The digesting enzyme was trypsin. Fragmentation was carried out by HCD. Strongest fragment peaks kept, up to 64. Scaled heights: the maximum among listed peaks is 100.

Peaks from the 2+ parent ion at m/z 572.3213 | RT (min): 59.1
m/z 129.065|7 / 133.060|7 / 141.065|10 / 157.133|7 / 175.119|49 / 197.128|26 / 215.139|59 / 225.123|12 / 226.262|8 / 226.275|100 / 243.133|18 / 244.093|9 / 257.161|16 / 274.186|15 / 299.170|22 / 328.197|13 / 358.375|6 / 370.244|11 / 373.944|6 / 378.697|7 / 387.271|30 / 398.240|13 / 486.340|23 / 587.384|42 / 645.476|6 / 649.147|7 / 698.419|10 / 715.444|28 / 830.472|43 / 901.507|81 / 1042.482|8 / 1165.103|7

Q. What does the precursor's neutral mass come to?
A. First m/z − 1.00728, then × 2: 1142.628 Da.

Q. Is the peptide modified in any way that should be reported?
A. No modifications to list.

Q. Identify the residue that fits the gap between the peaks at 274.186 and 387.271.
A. The distance between the peaks is 113.085, which fits the residue mass of leucine or isoleucine (L/I), 113.084.

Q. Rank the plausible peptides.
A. ELADQTVLVR
Probability correct: 0.99
Other contenders: -

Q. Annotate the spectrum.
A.
175.119: y1
215.139: a2
225.123: b2-H2O
243.133: b2
244.093: int. DQ
257.161: y2-NH3
274.186: y2
370.244: y3-NH3
387.271: y3
486.340: y4
587.384: y5
698.419: y6-NH3
715.444: y6
830.472: y7
901.507: y8

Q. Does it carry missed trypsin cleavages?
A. None.

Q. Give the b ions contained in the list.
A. b2.

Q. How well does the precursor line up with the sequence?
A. Computed m/z 572.3220, giving -1.3 ppm error.

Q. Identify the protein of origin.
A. aspartate--tRNA ligase (CHLRE_06g279150v5, A8J1X8, Chlamydomonas reinhardtii), residues 94 to 103.